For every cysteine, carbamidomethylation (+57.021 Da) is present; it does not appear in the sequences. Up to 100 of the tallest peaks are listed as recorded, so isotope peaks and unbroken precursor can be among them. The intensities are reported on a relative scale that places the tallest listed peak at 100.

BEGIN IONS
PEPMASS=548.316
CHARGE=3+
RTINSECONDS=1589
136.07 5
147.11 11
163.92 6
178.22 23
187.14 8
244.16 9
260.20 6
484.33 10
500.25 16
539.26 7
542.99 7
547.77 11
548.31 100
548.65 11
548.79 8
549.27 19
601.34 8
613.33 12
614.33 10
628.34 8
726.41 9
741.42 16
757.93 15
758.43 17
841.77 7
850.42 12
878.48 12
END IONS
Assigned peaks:
y(14)++ isotope	758.43
y(7)	741.42
y(14)++	757.93
y(8)	878.48
y(1)	147.11
y(6)	628.34
y(2)	260.20
Suggested sequence: KTTLALHHLSSGHLK (prob. 0.90)
PTMs: none | Elemental formula: C73H123N23O20 | Bond coverage: 6 of 14 | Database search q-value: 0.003 | Protein: ER membrane protein complex subunit 1 (EMC1, Q8N766)

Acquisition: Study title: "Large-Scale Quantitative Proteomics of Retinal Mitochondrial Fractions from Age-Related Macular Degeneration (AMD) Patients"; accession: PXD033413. Derived from Homo sapiens. Experimental condition: material: retinal pigment epithelium, organelle-enriched fraction; clinical group: early AMD (Minnesota Grading System stage 2). The proteins had been digested by trypsin. Recorded on Orbitrap Fusion Lumos.